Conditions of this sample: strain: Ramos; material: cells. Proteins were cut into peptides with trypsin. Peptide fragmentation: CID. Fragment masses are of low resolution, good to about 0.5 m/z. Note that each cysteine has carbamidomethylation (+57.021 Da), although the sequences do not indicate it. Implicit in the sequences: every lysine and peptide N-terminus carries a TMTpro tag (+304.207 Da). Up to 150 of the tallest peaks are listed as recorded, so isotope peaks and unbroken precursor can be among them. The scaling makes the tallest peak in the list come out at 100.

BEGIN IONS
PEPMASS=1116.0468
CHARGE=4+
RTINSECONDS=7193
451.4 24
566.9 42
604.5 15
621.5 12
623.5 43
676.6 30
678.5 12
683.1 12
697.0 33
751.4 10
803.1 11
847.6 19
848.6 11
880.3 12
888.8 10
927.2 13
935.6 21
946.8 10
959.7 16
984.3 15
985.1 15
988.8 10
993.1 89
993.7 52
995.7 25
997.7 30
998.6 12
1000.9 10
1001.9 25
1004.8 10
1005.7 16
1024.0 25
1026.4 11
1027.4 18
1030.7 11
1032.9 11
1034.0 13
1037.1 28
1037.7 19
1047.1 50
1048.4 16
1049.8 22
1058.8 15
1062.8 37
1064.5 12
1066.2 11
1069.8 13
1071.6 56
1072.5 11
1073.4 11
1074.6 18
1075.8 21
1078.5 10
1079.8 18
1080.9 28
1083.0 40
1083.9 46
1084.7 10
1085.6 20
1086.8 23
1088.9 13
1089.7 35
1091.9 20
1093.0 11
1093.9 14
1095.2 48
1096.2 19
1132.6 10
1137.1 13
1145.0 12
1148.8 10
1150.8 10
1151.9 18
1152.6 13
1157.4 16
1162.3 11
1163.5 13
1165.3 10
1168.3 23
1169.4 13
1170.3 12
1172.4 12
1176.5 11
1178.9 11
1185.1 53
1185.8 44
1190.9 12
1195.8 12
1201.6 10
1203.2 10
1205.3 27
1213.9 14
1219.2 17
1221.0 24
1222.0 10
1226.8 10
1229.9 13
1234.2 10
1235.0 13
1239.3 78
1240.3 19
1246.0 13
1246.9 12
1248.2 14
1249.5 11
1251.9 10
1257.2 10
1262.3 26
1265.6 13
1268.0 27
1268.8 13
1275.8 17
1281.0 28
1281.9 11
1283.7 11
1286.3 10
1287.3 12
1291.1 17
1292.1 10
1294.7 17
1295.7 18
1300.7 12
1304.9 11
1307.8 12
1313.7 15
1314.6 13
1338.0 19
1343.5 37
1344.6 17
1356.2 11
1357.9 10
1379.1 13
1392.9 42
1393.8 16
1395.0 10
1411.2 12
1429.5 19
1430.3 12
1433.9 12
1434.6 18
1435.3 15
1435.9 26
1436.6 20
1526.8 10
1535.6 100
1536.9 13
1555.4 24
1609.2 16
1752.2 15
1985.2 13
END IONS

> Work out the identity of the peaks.
451.4 y1, 566.9 b7^2, 604.5 b3, 623.5 b8^2, 678.5 y3, 697.0 b9^2, 751.4 b4, 803.1 b11^2, 993.1 y14^2, 997.7 b15^2, 1047.1 b16^2, 1132.6 b7, 1163.5 y7, 1185.1 y18^2, 1239.3 b20^2, 1343.5 y21^2, 1356.2 b22^2, 1392.9 b9, 1393.8 b9 M+1, 1429.5 y23^2, 1535.6 y25^2, 1985.2 y14 or y32-H2O^2

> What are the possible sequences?
AVEFHEDLFPDTAGCVPATDPHSWWAGDNQQVQK
Certainty: almost certain

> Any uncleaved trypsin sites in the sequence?
No.

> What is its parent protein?
Coronin-7 (CORO7, P57737), residues 349 to 382.

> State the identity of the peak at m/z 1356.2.
The peak at m/z 1356.2 is the ion b22^2, which here means the first 22 residues (AVEFHEDLFPDTAGCVPATDPH), charge 2+.